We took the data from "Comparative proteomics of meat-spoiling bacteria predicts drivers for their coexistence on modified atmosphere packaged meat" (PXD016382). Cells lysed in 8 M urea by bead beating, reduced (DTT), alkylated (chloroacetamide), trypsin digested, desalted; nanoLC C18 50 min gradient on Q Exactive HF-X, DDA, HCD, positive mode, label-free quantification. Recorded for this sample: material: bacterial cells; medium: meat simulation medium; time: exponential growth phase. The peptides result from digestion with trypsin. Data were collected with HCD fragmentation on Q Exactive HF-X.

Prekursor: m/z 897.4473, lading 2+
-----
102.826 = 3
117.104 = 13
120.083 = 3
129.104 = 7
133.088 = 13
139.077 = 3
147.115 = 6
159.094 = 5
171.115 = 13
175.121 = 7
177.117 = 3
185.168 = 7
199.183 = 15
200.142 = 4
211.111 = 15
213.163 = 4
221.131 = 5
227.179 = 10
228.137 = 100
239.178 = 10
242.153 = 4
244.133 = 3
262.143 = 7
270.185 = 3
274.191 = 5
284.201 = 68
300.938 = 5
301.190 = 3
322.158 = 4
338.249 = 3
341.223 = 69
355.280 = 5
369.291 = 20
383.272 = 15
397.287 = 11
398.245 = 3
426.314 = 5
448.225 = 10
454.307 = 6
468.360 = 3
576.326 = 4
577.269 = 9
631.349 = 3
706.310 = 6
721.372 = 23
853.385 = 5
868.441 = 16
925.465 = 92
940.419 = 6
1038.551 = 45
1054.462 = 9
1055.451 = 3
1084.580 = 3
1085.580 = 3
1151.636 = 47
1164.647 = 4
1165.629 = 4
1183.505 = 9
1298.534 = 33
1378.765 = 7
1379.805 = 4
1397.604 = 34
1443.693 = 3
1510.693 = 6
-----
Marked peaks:
ion	m/z
y1 +K	147.12
y2 +D	262.14
y3 +W	448.23
y4 +E	577.27
y5 +E	706.31
y6 +F	853.39
y7 +S	940.42
y8 +N	1054.46
y9 +E	1183.51
y10 +D	1298.53
y11 +V	1397.60
y12 +I	1510.69
b2 +IG	171.12
b3 +L	284.20
b4 +I	397.29
y1-H2O	129.10
y2-H2O	244.13
a4	369.29
internal GLIV	383.27
imm. F	120.08
imm. W	159.09
Candidate: IGLIVDENSFEEWDK
Estimated confidence: 0.99
Calculated mass: 1792.8519 Da; Precursor error: +15.7 ppm; Share of listed intensity explained: 33%; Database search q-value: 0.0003; Residues the ladder does not order: I1-G2